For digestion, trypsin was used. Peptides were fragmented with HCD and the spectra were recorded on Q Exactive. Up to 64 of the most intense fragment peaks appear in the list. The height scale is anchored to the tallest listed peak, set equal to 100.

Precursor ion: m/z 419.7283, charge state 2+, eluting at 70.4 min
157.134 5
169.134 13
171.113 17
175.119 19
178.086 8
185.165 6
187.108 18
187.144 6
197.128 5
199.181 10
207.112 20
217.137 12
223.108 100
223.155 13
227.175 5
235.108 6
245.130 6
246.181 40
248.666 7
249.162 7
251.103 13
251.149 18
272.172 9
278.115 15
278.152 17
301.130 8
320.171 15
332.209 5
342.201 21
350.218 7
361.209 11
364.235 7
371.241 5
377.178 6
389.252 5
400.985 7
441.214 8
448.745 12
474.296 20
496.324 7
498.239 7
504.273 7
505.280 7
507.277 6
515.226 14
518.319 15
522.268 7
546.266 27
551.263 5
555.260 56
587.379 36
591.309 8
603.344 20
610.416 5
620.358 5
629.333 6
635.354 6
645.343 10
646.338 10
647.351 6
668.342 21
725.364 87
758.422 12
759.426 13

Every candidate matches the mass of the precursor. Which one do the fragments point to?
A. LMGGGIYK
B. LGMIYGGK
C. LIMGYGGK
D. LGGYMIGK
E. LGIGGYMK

Option E.

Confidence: high
Fragment ions: {"y7+": 725.36, "y5+": 555.26, "y6+": 668.34, "y2+": 278.15, "b2+": 171.11, "int GGY": 278.12, "y3+": 441.21, "y4+": 498.24}